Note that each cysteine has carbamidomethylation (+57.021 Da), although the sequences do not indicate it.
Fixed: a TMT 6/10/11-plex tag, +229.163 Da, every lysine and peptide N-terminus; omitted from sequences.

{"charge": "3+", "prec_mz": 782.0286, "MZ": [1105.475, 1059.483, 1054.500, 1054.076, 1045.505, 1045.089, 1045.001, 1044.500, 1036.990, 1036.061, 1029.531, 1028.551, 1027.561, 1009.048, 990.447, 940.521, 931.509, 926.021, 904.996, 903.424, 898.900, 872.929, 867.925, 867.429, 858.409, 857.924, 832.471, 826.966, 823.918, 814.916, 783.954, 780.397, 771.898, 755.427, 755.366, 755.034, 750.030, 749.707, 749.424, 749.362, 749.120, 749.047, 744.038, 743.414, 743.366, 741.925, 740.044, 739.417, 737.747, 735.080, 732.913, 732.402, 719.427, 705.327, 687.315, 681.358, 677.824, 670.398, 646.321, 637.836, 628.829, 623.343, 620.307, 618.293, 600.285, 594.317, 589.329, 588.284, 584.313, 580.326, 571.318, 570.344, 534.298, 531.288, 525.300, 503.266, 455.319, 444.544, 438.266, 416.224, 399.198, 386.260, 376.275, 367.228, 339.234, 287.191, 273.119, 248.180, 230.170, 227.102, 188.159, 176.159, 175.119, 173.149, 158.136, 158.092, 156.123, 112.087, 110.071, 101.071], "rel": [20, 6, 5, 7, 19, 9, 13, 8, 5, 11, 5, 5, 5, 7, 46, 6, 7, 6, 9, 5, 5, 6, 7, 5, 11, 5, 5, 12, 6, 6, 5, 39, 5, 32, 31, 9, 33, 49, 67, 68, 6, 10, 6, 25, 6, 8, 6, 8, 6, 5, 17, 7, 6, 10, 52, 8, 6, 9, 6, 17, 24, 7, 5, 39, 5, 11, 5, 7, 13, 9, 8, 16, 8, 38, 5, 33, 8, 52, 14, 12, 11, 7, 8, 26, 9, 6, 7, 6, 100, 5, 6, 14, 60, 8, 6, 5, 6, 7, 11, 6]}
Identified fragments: 110.071 immonium H, 230.170 whole tag, 287.191 b1, 376.275 y1, 525.300 y7-H2O++, 534.298 y7++, 588.284 b4, 623.343 y3, 677.824 y9-NH3++, 687.315 b13-H3PO4++, 749.362 precursor-H3PO4+++
Peptide: GGEDGSGSPHS[Phospho]PPHLCSK (tentative); alternatively GGEDGSGS[Phospho]PHSPPHLCSK (speculative); alternatively GGEDGS[Phospho]GSPHSPPHLCSK (speculative)
The peaks do not settle the modification site.

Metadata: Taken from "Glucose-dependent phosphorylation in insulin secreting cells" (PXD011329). Species: Rattus norvegicus. The study asks how glucose stimulation changes protein phosphorylation and kinase activity over time in insulin-secreting rat beta-cells. INS-1E cells were exposed to high glucose (16.7 mM) or kept at low glucose (2.5 mM) for 5, 30 and 60 min. Samples were TMT10plex-multiplexed, so each run holds several conditions, and both phospho-enriched and non-enriched fractions were analysed. Sample conditions: strain: INS-1E; material: cell lysate; medium: Krebs-Ringer bicarbonate HEPES buffer; extract: TiO2 phosphopeptide-enriched; multiplexed conditions: high glucose 16.7 mM and low glucose 2.5 mM at 5, 30 and 60 min. Digestion of the proteins employed trypsin. MS instrument: LTQ Orbitrap Elite.